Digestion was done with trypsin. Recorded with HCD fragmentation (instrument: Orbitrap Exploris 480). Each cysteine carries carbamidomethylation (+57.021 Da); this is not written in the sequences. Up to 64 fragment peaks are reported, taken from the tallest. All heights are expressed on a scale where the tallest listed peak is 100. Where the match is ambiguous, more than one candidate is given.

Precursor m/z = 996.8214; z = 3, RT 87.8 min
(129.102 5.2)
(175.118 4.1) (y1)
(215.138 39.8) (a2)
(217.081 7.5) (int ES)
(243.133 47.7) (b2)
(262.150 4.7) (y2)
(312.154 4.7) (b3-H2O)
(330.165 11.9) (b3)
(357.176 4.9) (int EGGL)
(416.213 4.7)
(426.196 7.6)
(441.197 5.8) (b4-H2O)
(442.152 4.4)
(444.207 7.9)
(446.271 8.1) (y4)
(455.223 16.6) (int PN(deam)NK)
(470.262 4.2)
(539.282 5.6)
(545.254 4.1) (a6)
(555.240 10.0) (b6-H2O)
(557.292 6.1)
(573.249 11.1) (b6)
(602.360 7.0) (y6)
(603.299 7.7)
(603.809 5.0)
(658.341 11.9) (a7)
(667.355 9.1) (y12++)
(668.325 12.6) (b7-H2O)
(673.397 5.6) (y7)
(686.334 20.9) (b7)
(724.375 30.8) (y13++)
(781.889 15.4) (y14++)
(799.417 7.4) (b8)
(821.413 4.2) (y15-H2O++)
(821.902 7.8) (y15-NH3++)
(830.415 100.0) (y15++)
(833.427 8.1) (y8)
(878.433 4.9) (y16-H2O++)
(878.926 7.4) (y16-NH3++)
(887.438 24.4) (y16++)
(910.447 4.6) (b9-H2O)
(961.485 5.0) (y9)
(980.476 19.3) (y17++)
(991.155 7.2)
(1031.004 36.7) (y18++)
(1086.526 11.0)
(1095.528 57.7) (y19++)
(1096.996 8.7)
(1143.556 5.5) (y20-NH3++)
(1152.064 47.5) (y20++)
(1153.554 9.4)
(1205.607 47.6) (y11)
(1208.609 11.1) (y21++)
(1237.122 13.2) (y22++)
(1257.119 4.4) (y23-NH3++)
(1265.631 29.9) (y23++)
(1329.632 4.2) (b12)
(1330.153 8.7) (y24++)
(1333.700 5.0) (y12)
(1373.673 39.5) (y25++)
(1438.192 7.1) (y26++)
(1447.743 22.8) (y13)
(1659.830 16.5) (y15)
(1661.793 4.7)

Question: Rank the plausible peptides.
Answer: IESEGGLIETWNPN(deam)NKPFQCAGVALSR
Posterior probability: 0.98
Alternative assignments: -

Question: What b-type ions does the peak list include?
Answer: b2, b3, b6, b7, b8 and b12.

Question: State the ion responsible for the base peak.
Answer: The ion y15++ gives the peak at m/z 830.415; it corresponds to the last 15 residues (PNNKPFQCAGVALSR), charge 2+.